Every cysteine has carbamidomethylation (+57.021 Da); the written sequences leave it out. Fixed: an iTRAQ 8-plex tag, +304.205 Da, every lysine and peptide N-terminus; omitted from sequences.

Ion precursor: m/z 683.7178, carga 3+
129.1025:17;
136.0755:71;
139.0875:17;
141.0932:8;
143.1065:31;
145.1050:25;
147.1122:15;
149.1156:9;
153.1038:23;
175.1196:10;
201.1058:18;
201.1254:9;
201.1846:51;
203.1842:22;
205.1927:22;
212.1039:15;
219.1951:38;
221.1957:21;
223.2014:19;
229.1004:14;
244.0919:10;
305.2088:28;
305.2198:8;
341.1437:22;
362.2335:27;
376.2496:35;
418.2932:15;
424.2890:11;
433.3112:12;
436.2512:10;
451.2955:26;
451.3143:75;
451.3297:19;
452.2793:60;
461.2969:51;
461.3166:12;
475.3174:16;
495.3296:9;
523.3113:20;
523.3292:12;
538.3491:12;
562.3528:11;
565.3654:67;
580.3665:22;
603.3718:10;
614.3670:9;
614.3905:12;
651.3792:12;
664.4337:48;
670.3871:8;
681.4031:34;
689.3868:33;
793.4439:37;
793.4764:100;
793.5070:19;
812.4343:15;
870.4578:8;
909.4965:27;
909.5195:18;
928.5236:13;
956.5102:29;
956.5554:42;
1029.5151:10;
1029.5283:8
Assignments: 451.3143 [y1+ +K] | 580.3665 [y2+ +E] | 681.4031 [y3+ +T] | 812.4343 [y4+ +M] | 909.4965 [y5+ +P] | 452.2793 [b1+ +F] | 565.3654 [b2+ +L] | 664.4337 [b3+ +V] | 793.4764 [b4+ +E] | 956.5554 [b5+ +Y] | 562.3528 [y2-H2O+] | 424.2890 [a1+] | 136.0755 [imm Y]
Proposed peptide: FLVEYIAPMTEK
Chance of being right: 99%
Lower-ranked matches: none in contention
Molecular formula: C82[13C]14H153N19[15N]2O25S | Explained intensity: 38% | Precursor neutral mass: 2048.132 Da | Stretches of unproven order: I6-A7

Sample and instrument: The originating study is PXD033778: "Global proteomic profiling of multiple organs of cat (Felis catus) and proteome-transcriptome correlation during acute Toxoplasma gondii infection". Sample organism: Felis catus. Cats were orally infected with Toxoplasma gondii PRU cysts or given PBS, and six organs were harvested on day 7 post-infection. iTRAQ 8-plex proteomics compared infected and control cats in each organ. Sample conditions: time: 7 days post-infection. The proteins underwent trypsin digestion. The mass spectrometer used for acquisition was TripleTOF 5600.